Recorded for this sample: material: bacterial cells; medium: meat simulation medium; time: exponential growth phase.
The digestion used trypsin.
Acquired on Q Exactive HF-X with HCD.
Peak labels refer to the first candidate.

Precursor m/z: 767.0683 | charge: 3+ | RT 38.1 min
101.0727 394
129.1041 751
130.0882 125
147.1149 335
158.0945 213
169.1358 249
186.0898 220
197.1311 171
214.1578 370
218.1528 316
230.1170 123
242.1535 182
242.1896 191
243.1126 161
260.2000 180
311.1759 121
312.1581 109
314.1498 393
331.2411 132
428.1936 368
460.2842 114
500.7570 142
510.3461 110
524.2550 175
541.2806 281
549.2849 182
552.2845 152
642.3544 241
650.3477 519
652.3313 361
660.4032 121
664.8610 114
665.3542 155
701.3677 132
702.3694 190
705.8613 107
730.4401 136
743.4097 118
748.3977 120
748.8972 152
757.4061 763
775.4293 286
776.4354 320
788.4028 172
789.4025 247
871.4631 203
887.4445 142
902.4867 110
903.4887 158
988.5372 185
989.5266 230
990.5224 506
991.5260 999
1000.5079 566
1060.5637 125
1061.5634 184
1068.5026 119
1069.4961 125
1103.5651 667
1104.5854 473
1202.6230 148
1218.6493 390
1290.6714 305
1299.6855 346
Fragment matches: 147.1149 is y1 +K; 260.2000 is y2 +I; 510.3461 is y4 +HI; 730.4401 is y6 +GY; 988.5372 is y9 +GSN; 1103.5651 is y10 +N(deam); 552.2845 is y10(2+); 1202.6230 is y11 +V; 1299.6855 is y12 +P; 650.3477 is y12(2+); 242.1896 is b2 +LK; 642.3544 is b6; 743.4097 is b7 +T; 871.4631 is b8 +Q; 1000.5079 is b9 +E; 500.7570 is b9(2+); 549.2849 is b10(2+) +P; 129.1041 is y1-H2O; 130.0882 is y1-NH3; 705.8613 is y13-H2O(2+); 312.1581 is internal PVN(deam); 101.0727 is Imm-Q
Leading candidate: LKDGEVTQEPVN(deam)GSNGYHIIK, probability 55% or LKDGEVTQEPVNGSN(deam)GYHIIK, probability 40%
Same sequence; the site is what is uncertain.
Protein: Foldase protein PrsA (prsA, A0AAW9K647) | Location: 205-225 | Taxon: Carnobacterium maltaromaticum